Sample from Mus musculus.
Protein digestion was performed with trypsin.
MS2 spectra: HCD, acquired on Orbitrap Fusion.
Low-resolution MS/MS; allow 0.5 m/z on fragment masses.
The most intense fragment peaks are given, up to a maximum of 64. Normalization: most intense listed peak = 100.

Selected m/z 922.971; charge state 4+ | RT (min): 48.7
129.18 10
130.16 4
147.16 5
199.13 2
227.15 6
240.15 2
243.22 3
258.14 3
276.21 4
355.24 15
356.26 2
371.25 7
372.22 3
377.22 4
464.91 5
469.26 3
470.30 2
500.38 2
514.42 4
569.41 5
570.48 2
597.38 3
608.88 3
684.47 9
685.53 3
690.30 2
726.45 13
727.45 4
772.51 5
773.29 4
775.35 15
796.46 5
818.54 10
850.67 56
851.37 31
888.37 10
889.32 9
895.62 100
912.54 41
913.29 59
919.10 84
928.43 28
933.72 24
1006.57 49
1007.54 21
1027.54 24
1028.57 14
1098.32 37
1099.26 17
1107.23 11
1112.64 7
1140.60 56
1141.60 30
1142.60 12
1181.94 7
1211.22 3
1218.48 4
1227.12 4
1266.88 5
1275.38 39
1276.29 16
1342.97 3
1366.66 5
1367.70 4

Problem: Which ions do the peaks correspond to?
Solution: y1 +K = 147.16; y2 +E = 276.21; y3 +T = 377.22; y10 = 1006.57; y12 +PD = 1218.48; y18 2+ = 912.54; y18 3+ = 608.88; y21 2+ +NQE = 1098.32; y22 3+ +K = 775.35; y24 2+ +PE = 1275.38; y24 3+ = 850.67; y25 3+ +L = 888.37; y31 3+ = 1107.23; b3 +RVD = 371.25; b5 +VV = 569.41; b6 +D = 684.47; b8 +ED = 928.43; b8 2+ = 464.91; b9 +V = 1027.54; b9 2+ = 514.42; b10 +L = 1140.60; b12 +PE = 1366.66; b16 2+ = 933.72; b24 3+ = 895.62; y2-H2O = 258.14; y21-H2O 3+ = 726.45; b7-NH3 = 796.46; a10 = 1112.64; a1 or y1-H2O = 129.18; y23 3+ or b22-H2O 3+ = 818.54; b5 isotope = 570.48; b6 isotope = 685.53; y10 isotope = 1007.54; b9 isotope = 1028.57; b10 isotope = 1141.60; b12 isotope = 1367.70

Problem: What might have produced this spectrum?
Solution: RVDVVDEDVLPEKNQEPPALARPDPGLSSSTTEK
Assignment confidence: 99%

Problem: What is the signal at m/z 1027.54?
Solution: m/z 1027.54 = b9; the first 9 residues (RVDVVDEDV), charge 1+.

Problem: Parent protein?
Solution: Zinc finger protein 185 (Zfp185, D7EYE4), residues 213 to 246.

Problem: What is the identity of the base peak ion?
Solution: Peak m/z 895.62 -> b24 3+: the first 24 residues (RVDVVDEDVLPEKNQEPPALARPD), charge 3+.

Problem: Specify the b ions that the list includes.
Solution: b3, b5, b6, b8, b9, b10, b12, b16 and b24.